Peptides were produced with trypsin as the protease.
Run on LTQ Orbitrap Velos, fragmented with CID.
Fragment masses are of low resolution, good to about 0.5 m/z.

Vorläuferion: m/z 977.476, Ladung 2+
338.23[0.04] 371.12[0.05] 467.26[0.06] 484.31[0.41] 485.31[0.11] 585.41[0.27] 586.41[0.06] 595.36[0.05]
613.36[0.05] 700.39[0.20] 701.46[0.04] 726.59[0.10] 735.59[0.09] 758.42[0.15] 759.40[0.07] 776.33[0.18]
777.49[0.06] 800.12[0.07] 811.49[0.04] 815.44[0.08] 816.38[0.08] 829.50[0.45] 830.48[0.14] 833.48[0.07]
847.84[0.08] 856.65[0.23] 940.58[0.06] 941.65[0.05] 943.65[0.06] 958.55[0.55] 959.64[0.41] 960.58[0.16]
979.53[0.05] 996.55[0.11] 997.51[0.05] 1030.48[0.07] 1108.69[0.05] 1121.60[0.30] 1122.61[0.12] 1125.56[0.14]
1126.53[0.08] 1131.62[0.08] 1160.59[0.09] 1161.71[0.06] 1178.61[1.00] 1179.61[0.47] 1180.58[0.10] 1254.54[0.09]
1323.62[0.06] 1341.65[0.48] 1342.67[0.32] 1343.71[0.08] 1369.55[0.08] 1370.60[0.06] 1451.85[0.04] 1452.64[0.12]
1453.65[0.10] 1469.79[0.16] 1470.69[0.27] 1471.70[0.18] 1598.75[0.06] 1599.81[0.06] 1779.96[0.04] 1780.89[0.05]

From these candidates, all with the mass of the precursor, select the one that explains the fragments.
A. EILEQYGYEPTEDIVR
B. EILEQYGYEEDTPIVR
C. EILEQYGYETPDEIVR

B. Ion types: b and y; matched: 19 for A, 22 for B and 18 for C.

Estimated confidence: almost certain
Peak labels: 338.23 b3-H2O; 467.26 b4-H2O; 484.31 y4; 485.31 b4; 585.41 y5; 586.41 y5+i; 595.36 b5-H2O; 613.36 b5; 700.39 y6; 701.46 y6+i; 726.59 y12-H2O²⁺; 735.59 y12²⁺; 758.42 b6-H2O; 776.33 b6; 777.49 b6+i; 800.12 y13²⁺; 811.49 y7-H2O; 815.44 b7-H2O; 816.38 b7-NH3; 829.50 y7; 830.48 y7+i; 833.48 b7; 856.65 y14²⁺; 940.58 y8-H2O; 941.65 y8-H2O+i; 958.55 y8; 959.64 y8+i; 979.53 b8-NH3; 996.55 b8; 997.51 b8+i; 1121.60 y9; 1122.61 y9+i; 1125.56 b9; 1126.53 b9+i; 1160.59 y10-H2O; 1161.71 y10-H2O+i; 1178.61 y10; 1179.61 y10+i; 1254.54 b10; 1323.62 y11-H2O; 1341.65 y11; 1342.67 y11+i; 1369.55 b11; 1370.60 b11+i; 1451.85 y12-H2O; 1452.64 b12-H2O; 1469.79 y12; 1470.69 b12; 1471.70 b12+i; 1598.75 y13; 1599.81 y13+i; 1779.96 b15; 1780.89 b15+i